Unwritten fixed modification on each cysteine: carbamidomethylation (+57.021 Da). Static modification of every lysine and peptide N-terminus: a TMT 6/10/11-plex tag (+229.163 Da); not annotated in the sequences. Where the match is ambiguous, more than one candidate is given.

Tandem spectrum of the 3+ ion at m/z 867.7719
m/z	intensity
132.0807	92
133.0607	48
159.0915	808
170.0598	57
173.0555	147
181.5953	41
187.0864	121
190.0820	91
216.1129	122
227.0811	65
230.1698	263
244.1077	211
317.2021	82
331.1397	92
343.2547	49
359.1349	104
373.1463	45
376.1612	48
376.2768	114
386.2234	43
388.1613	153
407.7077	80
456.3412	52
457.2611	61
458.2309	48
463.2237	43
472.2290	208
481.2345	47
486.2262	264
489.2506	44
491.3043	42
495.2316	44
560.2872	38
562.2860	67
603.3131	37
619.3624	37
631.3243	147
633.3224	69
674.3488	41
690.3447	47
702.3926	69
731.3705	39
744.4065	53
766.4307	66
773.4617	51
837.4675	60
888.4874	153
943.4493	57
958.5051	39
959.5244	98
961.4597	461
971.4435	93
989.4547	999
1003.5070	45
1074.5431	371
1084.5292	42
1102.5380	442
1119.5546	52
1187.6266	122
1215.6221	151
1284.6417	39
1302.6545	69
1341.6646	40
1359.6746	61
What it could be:
1. LISTEDACACEATLAFQDK: 90%
Modified residues: only the fixed ones
Matched intensity: 13%
Cleavages seen: 11 of 18
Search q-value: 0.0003
Stretches of unproven order: S3-E5, A9-L14
Peaks accounted for: 376.2768 y1, 491.3043 y2, 619.3624 y3, 766.4307 y4, 837.4675 y5, 343.2547 b1, 456.3412 b2, 773.4617 b5, 888.4874 b6, 959.5244 b7, 1119.5546 b8, 230.1698 tag ion

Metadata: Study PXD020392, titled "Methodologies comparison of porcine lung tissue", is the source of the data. This one is from Sus scrofa domesticus. The sample: material: lung tissue; tmt mix: control and hydrogen sulfide inhalation lung samples; fraction: fraction 4. The proteins had been digested by trypsin. Instrument: Orbitrap Fusion Lumos, HCD.